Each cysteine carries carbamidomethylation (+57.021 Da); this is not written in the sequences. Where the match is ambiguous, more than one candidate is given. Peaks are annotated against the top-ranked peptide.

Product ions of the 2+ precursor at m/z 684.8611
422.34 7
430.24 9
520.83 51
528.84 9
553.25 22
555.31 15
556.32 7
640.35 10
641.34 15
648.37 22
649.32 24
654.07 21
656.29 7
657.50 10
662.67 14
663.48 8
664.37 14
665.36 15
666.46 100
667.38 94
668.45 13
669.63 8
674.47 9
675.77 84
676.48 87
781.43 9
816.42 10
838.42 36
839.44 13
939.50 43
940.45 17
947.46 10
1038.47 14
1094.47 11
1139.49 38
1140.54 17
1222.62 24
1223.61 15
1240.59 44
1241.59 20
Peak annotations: 422.34 y3, 430.24 b4, 553.25 y4, 664.37 y5-H2O, 665.36 y5-NH3, 675.77 parent-H2O^2, 781.43 y6, 816.42 b8, 838.42 y7, 839.44 y7 13C, 939.50 y8, 940.45 y8 13C, 947.46 b9, 1038.47 y9, 1094.47 b10, 1139.49 y10, 1140.54 y10 13C, 1222.62 b11, 1240.59 y11, 1241.59 y11 13C
Proposed sequence: KTTVTGVEMFQK
Confidence: very high
Molecular formula: C60H101N15O19S
Bonds covered: 10 of 11
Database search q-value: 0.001
Residues whose order the peaks leave open: V7-E8

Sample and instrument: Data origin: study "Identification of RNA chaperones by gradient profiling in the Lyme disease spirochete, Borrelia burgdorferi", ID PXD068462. Sample origin: Borreliella burgdorferi. Gradient profiling of Borrelia burgdorferi lysate on a glycerol gradient to find RNA-binding proteins that co-sediment with small RNAs and nascent mRNAs. Proteins in each gradient fraction of one lysate were identified by label-free LC-MS/MS; candidate proteins were then tested for RNA chaperone activity in vitro. Experimental condition: run type: fraction series; strain: B31-5A4; material: cell lysate; medium: BSK-II medium; extract: glycerol gradient 10-40% fraction; fraction: fraction 5. The protease here was trypsin. These are CID spectra acquired on LTQ Orbitrap Velos. Low-resolution MS/MS; allow 0.5 m/z on fragment masses.